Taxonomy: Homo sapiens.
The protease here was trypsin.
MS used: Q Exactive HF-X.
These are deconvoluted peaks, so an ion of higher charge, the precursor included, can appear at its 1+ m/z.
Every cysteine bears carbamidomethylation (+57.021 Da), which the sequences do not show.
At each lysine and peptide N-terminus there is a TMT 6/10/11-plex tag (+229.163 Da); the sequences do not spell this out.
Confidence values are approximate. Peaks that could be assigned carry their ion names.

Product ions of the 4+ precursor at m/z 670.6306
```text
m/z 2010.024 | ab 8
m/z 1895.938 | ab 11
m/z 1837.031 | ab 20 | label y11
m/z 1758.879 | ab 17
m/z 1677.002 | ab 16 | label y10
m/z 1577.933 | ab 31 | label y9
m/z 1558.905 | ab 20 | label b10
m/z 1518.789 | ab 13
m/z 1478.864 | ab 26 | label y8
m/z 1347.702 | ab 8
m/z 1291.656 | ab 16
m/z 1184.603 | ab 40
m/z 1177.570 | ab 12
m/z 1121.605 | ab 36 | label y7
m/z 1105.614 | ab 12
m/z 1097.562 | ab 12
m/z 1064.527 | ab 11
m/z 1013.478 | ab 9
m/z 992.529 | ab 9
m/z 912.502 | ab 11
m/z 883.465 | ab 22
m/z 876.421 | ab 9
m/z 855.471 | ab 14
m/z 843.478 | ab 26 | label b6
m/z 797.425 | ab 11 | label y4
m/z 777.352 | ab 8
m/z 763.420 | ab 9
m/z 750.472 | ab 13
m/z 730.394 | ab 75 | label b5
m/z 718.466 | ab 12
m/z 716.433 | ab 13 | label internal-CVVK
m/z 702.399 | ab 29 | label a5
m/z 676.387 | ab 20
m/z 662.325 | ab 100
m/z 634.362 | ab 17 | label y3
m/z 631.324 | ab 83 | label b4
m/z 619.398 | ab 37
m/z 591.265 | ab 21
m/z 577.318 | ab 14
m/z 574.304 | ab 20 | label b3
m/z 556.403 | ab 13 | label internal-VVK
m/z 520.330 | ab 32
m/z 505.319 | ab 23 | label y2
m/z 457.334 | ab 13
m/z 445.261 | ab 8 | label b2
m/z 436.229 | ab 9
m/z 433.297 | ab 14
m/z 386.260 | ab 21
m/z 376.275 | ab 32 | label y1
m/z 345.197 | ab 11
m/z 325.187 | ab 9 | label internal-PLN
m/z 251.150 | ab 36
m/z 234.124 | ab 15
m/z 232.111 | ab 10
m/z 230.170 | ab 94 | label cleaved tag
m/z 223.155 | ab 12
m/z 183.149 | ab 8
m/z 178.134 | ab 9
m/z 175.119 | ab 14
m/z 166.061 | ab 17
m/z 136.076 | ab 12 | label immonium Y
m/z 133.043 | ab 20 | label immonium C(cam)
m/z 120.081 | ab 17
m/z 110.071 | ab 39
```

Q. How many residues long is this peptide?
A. Residues: 17.

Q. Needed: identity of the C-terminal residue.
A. K, lysine.

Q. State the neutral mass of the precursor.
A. Result 2678.493 Da; calc: (m/z − 1.00728) × 4.

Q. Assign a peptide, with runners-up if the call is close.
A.
1. TNEGVLCVVKPLNYEEK - 0.99

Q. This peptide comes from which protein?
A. Desmocollin-2 (DSC2, Q02487), residues 412 to 428.